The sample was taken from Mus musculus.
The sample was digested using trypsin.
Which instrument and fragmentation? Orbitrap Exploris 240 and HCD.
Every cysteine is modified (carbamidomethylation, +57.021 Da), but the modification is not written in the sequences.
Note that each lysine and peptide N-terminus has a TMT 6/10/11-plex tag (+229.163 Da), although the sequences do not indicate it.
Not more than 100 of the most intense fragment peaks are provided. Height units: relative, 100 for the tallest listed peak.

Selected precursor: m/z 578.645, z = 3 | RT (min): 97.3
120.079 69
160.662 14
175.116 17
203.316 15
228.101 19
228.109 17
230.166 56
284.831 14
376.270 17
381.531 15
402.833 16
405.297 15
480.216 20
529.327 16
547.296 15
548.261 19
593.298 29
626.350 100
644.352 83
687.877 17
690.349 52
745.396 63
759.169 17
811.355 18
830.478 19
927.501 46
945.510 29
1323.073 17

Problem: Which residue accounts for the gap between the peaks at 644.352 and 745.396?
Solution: Subtraction gives 101.044, which matches the residue mass of threonine (T) (101.048).

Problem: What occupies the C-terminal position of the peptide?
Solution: Arginine, symbol R.

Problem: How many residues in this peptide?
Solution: 13 residues.

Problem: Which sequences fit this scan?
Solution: WLDTLSVPLSM[Oxidation]AR
Confidence in the match: very strong

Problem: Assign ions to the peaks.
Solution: y1 (175.12), cleaved tag (230.17), y4 (480.22), b2 (529.33), y5 (593.30), y6-CH4SO (626.35), b3 (644.35), y6 (690.35), b4 (745.40), b6-H2O (927.50), b6 (945.51)